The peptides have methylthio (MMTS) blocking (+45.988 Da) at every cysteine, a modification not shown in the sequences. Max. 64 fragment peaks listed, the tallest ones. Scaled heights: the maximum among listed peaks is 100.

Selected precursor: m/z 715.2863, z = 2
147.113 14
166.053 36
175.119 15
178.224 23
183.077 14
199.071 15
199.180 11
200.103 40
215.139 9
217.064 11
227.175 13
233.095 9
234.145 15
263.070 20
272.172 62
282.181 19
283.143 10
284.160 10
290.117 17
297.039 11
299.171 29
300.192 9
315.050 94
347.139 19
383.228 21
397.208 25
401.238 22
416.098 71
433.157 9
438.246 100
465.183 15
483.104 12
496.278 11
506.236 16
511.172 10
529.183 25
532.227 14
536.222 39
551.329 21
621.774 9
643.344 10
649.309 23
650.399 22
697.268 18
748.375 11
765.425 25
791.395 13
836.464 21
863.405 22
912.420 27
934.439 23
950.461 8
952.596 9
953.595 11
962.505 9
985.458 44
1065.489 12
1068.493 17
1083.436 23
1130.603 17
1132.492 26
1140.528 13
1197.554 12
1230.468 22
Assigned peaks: 175.119: y1, 272.172: y2, 536.222: y4, 649.309: y5, 748.375: y6, 863.405: y7, 934.439: y8, 1083.436: y9, 1230.468: y10, 200.103: b2, 347.139: b3, 438.246: y4-H3PO4, 551.329: y5-H3PO4, 650.399: y6-H3PO4, 765.425: y7-H3PO4, 836.464: y8-H3PO4, 985.458: y9-H3PO4, 1132.492: y10-H3PO4, 183.077: b2-NH3, 297.039: int. M(ox)C, 483.104: int. M(ox)CAD
Peptide call: AQM(ox)CADVLPS(ph)PR
Confidence: near certain, 99%
Modifications: oxidation on M3 and phosphorylation on S10; Precursor mass error: -1.4 ppm; Matched intensity: 43%; Backbone bonds with an ion: 9 of 11; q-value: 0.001; Protein: DNA topoisomerase 2-alpha (Top2a, Q01320); Location: 1202-1213; Neutral mass: 1428.558 Da

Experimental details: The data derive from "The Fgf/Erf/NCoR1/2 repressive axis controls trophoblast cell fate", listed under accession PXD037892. The biological material was derived from Mus musculus. Recorded for this sample: strain: TSGFP trophoblast stem cell line; material: trophoblast stem cells; genotype: Tbl1x-3xFlag overexpression; treatment: PD0325901; dose: 3 µM; extract: anti-FLAG co-immunoprecipitation of nuclear extract, on-bead digest; method: Orbitrap Fusion Lumos. Proteins were proteolysed with trypsin. Dissociation method: HCD.